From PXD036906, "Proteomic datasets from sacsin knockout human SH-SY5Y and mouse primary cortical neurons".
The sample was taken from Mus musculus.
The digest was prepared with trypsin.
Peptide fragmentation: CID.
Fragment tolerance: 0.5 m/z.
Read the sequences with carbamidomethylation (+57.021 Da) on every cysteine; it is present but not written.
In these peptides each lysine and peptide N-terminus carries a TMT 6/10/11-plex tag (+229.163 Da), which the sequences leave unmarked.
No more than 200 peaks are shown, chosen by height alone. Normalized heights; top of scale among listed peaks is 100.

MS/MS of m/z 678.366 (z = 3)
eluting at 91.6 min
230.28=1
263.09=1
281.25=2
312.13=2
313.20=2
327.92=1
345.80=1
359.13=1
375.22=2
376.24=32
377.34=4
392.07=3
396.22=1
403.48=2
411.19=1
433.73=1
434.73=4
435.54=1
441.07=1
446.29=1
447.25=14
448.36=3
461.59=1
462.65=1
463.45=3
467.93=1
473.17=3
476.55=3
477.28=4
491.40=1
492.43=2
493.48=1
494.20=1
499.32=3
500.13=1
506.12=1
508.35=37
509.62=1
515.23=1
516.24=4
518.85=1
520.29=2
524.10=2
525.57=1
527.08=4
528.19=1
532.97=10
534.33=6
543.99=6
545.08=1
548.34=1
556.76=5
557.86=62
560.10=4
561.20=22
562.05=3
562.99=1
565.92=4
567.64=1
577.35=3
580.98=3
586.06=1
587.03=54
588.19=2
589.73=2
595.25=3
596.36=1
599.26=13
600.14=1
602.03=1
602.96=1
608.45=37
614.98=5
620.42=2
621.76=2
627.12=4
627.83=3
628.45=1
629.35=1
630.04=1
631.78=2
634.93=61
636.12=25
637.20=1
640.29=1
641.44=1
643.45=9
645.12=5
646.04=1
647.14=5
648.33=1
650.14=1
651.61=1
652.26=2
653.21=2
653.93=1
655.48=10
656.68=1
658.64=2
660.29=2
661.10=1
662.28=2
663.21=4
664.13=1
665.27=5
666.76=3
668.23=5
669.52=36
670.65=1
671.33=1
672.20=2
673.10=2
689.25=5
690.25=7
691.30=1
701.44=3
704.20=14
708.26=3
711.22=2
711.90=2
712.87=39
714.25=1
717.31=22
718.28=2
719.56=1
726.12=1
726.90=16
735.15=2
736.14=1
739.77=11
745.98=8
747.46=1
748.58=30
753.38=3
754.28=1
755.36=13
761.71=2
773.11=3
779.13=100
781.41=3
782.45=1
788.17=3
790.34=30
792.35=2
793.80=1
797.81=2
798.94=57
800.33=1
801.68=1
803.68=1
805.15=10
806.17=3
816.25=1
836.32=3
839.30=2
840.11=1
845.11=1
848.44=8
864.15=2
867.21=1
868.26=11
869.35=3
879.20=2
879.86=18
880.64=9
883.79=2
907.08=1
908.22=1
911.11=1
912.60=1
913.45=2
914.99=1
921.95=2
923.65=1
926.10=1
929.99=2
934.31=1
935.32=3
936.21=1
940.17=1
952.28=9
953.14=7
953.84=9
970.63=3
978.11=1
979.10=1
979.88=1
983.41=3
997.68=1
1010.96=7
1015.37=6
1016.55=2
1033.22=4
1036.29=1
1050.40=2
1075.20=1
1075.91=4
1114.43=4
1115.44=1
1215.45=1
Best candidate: FADVEMQFGALALHVR
Estimated probability: 90%
Other contenders: -
Formula: C90[13C]4H146N23[15N]O24S
Calculated monoisotopic mass: 2032.0767 Da
Bond coverage: 5 of 15
From protein: Teneurin-3 (Tenm3, Q9WTS6)
Residues: 2609-2624
Matched peaks: y5 595.25; y5 iso1 596.36; b8(2+) 599.26; y13-18(2+) 726.90; b12(2+) 755.36; b15(2+) 929.99; b7 1050.40